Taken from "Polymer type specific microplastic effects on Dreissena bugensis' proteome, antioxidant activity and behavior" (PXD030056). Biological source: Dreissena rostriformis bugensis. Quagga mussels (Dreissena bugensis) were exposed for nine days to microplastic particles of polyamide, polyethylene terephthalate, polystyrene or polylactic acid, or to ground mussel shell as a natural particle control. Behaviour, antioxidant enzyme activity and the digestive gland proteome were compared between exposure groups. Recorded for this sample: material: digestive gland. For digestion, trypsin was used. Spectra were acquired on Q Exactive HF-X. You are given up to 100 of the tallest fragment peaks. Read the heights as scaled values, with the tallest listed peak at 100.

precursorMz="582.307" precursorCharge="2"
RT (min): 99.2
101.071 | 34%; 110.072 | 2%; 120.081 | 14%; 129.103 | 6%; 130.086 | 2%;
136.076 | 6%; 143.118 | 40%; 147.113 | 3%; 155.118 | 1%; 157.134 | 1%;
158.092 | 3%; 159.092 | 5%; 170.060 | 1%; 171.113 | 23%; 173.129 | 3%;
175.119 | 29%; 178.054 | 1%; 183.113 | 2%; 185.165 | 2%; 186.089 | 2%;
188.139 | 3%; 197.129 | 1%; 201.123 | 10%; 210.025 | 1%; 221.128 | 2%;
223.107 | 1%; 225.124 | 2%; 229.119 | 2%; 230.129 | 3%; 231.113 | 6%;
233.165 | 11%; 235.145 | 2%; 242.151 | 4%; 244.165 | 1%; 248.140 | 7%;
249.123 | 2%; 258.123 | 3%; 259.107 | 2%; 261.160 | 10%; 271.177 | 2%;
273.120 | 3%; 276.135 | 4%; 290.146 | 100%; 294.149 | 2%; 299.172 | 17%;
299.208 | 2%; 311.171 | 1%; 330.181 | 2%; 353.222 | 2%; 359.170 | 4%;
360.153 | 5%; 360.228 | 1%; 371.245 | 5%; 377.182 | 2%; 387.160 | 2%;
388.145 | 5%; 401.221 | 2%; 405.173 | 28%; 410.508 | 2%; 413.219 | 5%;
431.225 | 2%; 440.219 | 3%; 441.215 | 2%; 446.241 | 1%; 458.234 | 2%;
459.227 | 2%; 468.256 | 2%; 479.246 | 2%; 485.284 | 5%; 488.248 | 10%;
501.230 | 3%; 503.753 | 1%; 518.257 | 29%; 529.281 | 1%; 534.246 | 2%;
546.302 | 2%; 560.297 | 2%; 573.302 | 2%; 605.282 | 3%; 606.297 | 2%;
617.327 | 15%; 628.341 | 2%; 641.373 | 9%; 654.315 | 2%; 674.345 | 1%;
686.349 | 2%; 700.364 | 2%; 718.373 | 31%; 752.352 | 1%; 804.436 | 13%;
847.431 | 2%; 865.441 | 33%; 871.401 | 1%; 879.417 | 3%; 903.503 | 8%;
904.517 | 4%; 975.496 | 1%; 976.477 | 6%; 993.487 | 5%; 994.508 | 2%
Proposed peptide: GLQFTVLN(deam)DR
How sure: 0.99
Theoretical neutral mass: 1162.5982 Da | Intensity explained: 72% | Bond coverage: 8 of 9 | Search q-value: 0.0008 | Protein: alpha-mannosidase (DPMN_035724, A0A9D4M9P2) | Residues: 1091-1100 | Neutral mass: 1162.599 Da | Order taken from the database: G1-L2
Interpreted peaks: Q immonium (101.071), F immonium (120.081), a2 (143.118), y1-NH3 (158.092), b2 (171.113), int TV-CO (173.129), y1 (175.119), int TV-H2O (183.113), int TV (201.123), int FT-CO (221.128), int LN(deam) (229.119), int FT-H2O (231.113), int LQ (242.151), int QF-CO (248.140), int FT (249.123), a3 (271.177), y2-NH3 (273.120), int QF (276.135), y2 (290.146), b3 (299.172), int QFT-H2O (359.170), int QFT (377.182), y3-H2O (387.160), y3-NH3 (388.145), y3 (405.173), b4 (446.241), y8-H2O++ (488.248), y4-NH3 (501.230), y4 (518.257), b5-H2O (529.281), prec-H2O++ (573.302), y5 (617.327), b6-H2O (628.341), y6-H2O (700.364), y6 (718.373), y7-H2O (847.431), y7 (865.441), y8-H2O (975.496), y8-NH3 (976.477)